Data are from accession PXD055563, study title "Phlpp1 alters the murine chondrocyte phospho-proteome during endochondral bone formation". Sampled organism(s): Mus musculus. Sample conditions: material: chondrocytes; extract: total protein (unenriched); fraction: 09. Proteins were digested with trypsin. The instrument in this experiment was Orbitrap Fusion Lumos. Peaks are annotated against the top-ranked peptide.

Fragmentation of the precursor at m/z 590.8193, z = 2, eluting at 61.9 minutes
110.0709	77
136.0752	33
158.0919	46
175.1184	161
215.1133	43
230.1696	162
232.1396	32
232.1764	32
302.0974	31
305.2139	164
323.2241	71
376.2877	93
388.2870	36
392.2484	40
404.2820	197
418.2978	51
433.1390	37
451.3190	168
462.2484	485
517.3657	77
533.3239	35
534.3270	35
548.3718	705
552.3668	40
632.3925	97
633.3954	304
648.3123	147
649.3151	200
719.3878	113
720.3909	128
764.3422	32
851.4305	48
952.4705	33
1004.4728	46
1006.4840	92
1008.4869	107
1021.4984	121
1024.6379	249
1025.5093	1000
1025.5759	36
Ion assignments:
ion	m/z
y1	175.1184
y2	232.1396
y4	462.2484
y6	648.3123
b1	418.2978
b2	533.3239
b4	719.3878
y1-NH3	158.0919
y2-NH3	215.1133
whole tag	305.2139
Sequences that fit:
#1 [TMTpro]-IDADMVGR 0.99
PTMs: a TMTpro tag on the N-terminus
Elemental formula: C43[13C]7H86N12[15N]2O16S
Calculated mass: 1179.6242 Da
Precursor error: -0.2 ppm
Explained intensity: 23%
Organism: Mus musculus
Order taken from the database: A3-D4, M5-V6